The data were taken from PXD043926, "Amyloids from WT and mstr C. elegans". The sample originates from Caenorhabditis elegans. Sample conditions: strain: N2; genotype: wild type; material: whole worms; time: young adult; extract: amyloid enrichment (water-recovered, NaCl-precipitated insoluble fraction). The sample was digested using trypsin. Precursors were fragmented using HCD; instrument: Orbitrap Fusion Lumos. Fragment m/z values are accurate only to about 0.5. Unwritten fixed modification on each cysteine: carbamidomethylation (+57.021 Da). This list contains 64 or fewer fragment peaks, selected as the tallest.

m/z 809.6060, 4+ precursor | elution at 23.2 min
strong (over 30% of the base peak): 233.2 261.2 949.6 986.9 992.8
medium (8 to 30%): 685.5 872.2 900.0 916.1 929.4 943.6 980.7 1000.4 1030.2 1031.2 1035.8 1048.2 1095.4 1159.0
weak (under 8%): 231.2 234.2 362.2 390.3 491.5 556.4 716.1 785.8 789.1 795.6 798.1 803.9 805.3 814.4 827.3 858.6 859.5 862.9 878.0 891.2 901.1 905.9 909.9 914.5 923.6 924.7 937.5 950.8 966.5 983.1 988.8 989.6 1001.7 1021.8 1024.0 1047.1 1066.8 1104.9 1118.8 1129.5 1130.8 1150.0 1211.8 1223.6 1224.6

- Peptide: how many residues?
  Its length is 30 residues.

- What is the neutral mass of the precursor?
  Taking the proton mass 1.00728 off the m/z and then multiplying by 4 gives 3234.395 Da.

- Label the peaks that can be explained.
  685.5  y6
814.4  y7
929.4  y8
1000.4  y9
1129.5  y10
858.6  y15²⁺
1031.2  y18²⁺
1095.4  y20²⁺
1159.0  y22²⁺
1223.6  y23²⁺
949.6  y27³⁺
390.3  b3
1035.8  b29³⁺
943.6  y27-H2O³⁺
980.7  b19-H2O²⁺
233.2  a2
261.2  y2 or b2
916.1  b18-H2O²⁺ or y26³⁺
992.8  y28³⁺ or b28³⁺

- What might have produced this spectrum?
  FLETNGKEGAGASEEEKAEEEADEEGHTEL - 99%

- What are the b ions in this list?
  b3 and b29.